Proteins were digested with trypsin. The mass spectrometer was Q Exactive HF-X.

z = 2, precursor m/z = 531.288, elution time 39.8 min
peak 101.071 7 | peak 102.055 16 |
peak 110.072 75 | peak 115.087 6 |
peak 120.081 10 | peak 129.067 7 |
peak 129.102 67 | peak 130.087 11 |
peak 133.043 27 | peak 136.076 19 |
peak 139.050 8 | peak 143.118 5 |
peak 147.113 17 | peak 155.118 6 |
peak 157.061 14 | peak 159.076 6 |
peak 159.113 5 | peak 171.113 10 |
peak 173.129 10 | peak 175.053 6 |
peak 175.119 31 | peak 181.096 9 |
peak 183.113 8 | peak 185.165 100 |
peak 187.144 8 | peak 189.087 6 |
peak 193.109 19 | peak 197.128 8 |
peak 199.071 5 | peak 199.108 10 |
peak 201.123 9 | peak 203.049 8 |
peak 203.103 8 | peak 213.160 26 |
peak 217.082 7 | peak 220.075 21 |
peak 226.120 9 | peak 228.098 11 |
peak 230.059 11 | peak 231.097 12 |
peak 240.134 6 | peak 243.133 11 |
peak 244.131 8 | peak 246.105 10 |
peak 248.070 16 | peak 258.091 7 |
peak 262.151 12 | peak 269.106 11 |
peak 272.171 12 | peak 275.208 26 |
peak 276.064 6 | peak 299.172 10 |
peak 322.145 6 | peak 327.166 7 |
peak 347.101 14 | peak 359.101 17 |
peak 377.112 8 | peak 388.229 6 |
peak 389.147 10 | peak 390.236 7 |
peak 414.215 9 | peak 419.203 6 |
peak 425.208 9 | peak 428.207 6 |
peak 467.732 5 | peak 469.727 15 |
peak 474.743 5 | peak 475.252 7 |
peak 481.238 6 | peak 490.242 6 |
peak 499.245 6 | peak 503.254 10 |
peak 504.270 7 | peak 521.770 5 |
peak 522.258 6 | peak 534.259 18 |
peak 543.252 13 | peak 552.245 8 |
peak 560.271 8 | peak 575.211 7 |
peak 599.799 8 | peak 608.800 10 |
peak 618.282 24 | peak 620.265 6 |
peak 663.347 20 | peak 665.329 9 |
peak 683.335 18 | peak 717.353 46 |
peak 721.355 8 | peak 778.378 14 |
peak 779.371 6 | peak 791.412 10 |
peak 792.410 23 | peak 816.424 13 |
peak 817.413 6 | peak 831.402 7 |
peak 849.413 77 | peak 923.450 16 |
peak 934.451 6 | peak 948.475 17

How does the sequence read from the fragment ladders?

The neutral mass of the precursor (m/z 531.288, 2+) is 1060.561 Da.

y ladder (C-terminus first), start = water + proton (19.018):
y1 147.113: +128.095 = K
y2 275.208: +128.095 = K
y3 390.236: +115.028 = D
y5 663.347: +273.111 = possibly C(+57.02) + L/I, or S + W
y6 778.378: +115.031 = D
y7 849.413: +71.035 = A
y8 948.475: +99.062 = V
MH+ exceeds the last y ion by 113.09, corresponding to L/I

Combined: LVAD<273.111>DKK. These steps give only the mass of each gap. L is written for L/I.

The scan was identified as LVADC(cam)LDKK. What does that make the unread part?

273.111: C(cam)L, 273.115 by calculation
Its calculated mass is 1060.559 Da, and the precursor gives 1060.561.

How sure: 99%
Peak annotations: y1-H2O = 129.10, y1-NH3 = 130.09, Imm-C(cam) = 133.04, y1 = 147.11, a2 = 185.17, b2 = 213.16, y2 = 275.21, int(ADC(cam)) = 347.10, int(DC(cam)L) = 389.15, y3 = 390.24, y7++ = 425.21, y8++ = 474.74, y5 = 663.35, y6 = 778.38, y7-H2O = 831.40, y7 = 849.41, y8 = 948.48